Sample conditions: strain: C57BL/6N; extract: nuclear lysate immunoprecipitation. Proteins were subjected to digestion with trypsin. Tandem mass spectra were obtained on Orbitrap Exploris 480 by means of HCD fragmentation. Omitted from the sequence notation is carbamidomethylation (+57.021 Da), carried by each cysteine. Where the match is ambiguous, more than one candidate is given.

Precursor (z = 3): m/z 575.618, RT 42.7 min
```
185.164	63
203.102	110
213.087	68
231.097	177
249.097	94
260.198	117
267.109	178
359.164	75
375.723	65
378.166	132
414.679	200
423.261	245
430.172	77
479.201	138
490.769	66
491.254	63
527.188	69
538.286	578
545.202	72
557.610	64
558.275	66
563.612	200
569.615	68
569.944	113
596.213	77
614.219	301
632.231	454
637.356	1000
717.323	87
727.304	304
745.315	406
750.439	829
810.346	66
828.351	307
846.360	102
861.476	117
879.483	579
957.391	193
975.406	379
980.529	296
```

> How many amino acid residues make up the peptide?
It has 14 residues.

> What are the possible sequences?
  EHYDSLTELVDYLK (almost certain)

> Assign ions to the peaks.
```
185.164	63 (?)
203.102	110 (internal-TE-CO)
213.087	68 (internal-TE-H2O)
231.097	177 (internal-TE)
249.097	94 (b2-H2O)
260.198	117 (y2)
267.109	178 (b2)
359.164	75 (?)
375.723	65 (y6++)
378.166	132 (internal-VDY)
414.679	200 (b7-H2O++)
423.261	245 (y3)
430.172	77 (b3)
479.201	138 (b8-H2O++)
490.769	66 (y8++)
491.254	63 (internal-LVDY)
527.188	69 (b4-H2O)
538.286	578 (y4)
545.202	72 (b4)
557.610	64 (?)
558.275	66 (?)
563.612	200 (?)
569.615	68 (parent-H2O+++)
569.944	113 (parent-NH3+++)
596.213	77 (?)
614.219	301 (b5-H2O)
632.231	454 (b5)
637.356	1000 (y5)
717.323	87 (a6)
727.304	304 (b6-H2O)
745.315	406 (b6)
750.439	829 (y6)
810.346	66 (?)
828.351	307 (b7-H2O)
846.360	102 (b7)
861.476	117 (y7-H2O)
879.483	579 (y7)
957.391	193 (b8-H2O)
975.406	379 (b8)
980.529	296 (y8)
```

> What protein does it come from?
Metalloreductase STEAP4 (Steap4, Q923B6), residues 84 to 97.

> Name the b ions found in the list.
b2, b3, b4, b5, b6, b7 and b8.

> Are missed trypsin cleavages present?
Zero missed sites.

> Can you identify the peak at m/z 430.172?
The ion b3 gives the peak at m/z 430.172; it corresponds to the first 3 residues (EHY), charge 1+.